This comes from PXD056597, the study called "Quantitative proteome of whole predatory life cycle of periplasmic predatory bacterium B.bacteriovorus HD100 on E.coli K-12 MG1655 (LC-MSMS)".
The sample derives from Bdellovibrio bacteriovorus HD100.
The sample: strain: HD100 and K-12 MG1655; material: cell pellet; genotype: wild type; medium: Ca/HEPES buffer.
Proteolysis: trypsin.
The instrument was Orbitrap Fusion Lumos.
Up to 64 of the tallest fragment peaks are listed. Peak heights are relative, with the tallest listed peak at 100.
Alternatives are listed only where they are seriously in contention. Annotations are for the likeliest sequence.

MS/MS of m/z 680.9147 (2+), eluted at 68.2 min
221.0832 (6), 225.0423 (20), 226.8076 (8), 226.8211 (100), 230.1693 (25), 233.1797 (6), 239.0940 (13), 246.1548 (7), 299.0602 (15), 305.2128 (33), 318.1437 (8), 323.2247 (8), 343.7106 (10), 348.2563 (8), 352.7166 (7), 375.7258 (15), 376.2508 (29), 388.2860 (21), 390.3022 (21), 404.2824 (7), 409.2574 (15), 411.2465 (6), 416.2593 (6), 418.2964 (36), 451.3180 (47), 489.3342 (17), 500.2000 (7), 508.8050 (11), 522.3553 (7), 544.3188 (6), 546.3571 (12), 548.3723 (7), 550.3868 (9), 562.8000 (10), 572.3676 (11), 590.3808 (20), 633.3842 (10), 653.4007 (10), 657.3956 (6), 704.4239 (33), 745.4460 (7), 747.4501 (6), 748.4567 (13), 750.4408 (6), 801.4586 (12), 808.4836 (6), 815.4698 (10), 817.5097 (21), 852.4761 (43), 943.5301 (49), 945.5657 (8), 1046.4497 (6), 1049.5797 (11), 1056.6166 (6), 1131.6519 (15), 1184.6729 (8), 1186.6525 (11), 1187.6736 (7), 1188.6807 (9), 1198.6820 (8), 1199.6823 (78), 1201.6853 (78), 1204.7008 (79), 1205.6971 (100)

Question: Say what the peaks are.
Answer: [(246.1548, "y2 +AR"), (416.2593, "y4 +AV"), (544.3188, "y5 +Q"), (657.3956, "y6 +I"), (815.4698, "y8 +SA"), (943.5301, "y9 +Q"), (418.2964, "b1 +[+304.2071]-I"), (546.3571, "b2 +Q"), (633.3842, "b3 +S"), (704.4239, "b4 +A"), (817.5097, "b5 +I"), (945.5657, "b6 +Q"), (390.3022, "a1"), (305.2128, "cleaved tag")]

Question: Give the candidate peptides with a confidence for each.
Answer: [+304.2071]-IQSAIQAVAR (confidence 99%)

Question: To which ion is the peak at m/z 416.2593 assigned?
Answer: m/z 416.2593: y4, the last 4 residues (AVAR), charge 1+.

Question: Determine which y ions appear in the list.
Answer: y2, y4, y5, y6, y8 and y9.